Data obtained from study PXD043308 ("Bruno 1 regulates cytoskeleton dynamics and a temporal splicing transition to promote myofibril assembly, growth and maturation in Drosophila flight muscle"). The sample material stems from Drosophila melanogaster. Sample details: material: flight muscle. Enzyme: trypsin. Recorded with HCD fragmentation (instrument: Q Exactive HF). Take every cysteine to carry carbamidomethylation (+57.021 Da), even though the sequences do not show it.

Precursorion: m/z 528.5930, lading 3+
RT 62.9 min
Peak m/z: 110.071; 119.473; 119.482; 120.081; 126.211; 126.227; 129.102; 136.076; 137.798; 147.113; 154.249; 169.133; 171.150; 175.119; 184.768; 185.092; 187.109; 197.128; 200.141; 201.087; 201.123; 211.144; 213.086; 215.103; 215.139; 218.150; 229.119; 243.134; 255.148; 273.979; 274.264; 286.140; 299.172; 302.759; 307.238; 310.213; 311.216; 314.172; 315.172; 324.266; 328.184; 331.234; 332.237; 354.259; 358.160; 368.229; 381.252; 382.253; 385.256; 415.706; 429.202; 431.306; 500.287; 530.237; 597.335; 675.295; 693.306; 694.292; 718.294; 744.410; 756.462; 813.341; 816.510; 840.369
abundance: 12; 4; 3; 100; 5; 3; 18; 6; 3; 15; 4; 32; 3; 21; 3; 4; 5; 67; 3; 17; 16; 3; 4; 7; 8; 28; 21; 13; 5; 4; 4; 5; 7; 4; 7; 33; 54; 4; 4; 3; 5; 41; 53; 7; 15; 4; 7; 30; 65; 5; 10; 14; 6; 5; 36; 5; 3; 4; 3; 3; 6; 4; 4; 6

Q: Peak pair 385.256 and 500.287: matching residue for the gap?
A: The gap equals 115.031 and corresponds to aspartate (D), which has a residue mass of 115.027.

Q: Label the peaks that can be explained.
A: 110.071: immonium H, 120.081: immonium F, 136.076: immonium Y, 175.119: y1, 299.172: y5 2+, 368.229: y3-NH3, 385.256: y3, 500.287: y4, 530.237: b5, 597.335: y5, 675.295: b6-H2O, 693.306: b6, 744.410: y6, 840.369: b7

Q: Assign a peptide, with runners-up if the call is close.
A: FSAHSYFFPDPLR
Estimated probability: 99%

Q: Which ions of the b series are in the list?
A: b5, b6 and b7.